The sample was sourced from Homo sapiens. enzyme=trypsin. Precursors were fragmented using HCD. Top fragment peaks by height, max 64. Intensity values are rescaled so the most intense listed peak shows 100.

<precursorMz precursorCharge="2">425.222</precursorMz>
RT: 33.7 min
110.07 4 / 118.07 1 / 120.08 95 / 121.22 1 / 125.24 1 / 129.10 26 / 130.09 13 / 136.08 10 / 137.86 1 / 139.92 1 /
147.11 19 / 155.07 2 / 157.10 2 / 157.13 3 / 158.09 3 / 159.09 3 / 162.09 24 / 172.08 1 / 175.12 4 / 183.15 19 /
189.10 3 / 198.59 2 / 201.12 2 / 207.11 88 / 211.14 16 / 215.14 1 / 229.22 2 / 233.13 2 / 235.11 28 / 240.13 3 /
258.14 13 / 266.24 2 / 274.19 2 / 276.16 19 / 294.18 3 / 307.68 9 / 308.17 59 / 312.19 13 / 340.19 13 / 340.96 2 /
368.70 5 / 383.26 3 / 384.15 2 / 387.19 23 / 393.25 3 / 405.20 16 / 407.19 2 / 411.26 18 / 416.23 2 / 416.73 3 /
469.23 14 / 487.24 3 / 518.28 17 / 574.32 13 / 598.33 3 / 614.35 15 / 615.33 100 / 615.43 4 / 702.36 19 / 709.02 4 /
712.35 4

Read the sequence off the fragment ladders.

A neutral mass of 848.429 Da follows from the precursor at m/z 425.222 with charge 2+.

y series, C-terminal residue first, counted from water plus a proton (19.018):
y1 147.11: +128.09 = K
y2 276.16: +129.05 = E
y3 405.20: +129.04 = possibly E
y4 518.28: +113.08 = L/I
y5 615.33: +97.05 = P
y6 702.36: +87.03 = S
The whole peptide (MH+) lies 147.08 above the last y ion, matching F

Partial sequence: FSPL[gap 129.04]EK. L = Leu or Ile.

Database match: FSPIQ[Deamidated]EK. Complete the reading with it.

Q[Deamidated] accounts for the 129.04 gap (calc. 129.043).
Its calculated mass is 848.428 Da, and the precursor gives 848.429.

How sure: high
Matched peaks:
ion	m/z
imm(F)	120.08
y1-H2O	129.10
y1-NH3	130.09
y1	147.11
internal-PI-CO	183.15
a2	207.11
internal-PI	211.14
b2	235.11
y2-H2O	258.14
y2	276.16
y5^2	308.17
internal-PIQ[Deamidated]	340.19
y3-H2O	387.19
y3	405.20
internal-PIQ[Deamidated]E	469.23
y4	518.28
y5	615.33
y6	702.36